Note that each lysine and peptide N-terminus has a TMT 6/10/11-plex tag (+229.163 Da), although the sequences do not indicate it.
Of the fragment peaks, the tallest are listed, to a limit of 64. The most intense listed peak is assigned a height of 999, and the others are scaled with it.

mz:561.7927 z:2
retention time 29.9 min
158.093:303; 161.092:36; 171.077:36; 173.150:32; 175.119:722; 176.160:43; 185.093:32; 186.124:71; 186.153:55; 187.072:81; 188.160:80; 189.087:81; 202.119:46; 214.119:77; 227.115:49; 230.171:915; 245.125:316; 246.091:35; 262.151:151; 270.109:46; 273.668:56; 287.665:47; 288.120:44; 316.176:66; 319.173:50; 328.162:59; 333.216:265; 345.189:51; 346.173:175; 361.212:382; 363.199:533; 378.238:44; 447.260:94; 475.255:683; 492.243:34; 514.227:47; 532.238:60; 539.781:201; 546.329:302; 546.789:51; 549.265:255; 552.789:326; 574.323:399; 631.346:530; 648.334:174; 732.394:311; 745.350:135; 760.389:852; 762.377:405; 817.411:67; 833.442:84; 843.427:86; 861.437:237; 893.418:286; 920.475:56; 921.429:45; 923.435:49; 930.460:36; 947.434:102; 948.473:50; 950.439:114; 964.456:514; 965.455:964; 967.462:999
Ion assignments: y1 +R (175.119); y2 +S (262.151); y3 +T (363.199); y4 +E (492.243); y5 +G (549.265); y6 +V (648.334); y7 +N (762.377); b1 +M (361.212); b2 +N (475.255); b3 +V (574.323); b4 +G (631.346); b5 +E (760.389); b6 +T (861.437); b7 +S (948.473); y1-NH3 (158.093); y2-NH3 (245.125); y3-H2O (345.189); y3-NH3 (346.173); y5-NH3 (532.238); y7-NH3 (745.350); b6-H2O (843.427); b7-H2O (930.460); a1 (333.216); a2 (447.260); a3 (546.329); a5 (732.394); a6 (833.442); a7 (920.475); parent-H2O 2+ (552.789); int TS-CO (161.092); int TS-H2O (171.077); int NV-CO (186.124); int GE (187.072); int TS (189.087); int NV (214.119); int GET-H2O (270.109); int GET (288.120); intact tag (230.171)
Rank 1: MNVGETSR (99%)
Modifications: only the fixed ones | Chemical formula: C42[13C]4H80N13[15N]O16S | Theoretical neutral mass: 1121.5702 Da | Intensity explained: 69% | Backbone bonds with an ion: 7 of 7 | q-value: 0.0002

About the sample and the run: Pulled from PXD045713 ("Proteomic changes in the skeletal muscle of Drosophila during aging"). The sample was obtained from Drosophila melanogaster. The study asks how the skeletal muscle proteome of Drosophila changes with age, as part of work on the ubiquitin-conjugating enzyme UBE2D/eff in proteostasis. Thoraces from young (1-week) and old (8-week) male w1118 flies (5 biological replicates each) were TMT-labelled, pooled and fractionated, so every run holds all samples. Conditions of this sample: run type: fraction series; strain: w1118; material: thorax (skeletal muscle), male; mixed conditions: age 1 week and 8 weeks; fraction: 14. The peptides come from proteins digested with trypsin. Recorded with HCD fragmentation (instrument: Orbitrap Fusion).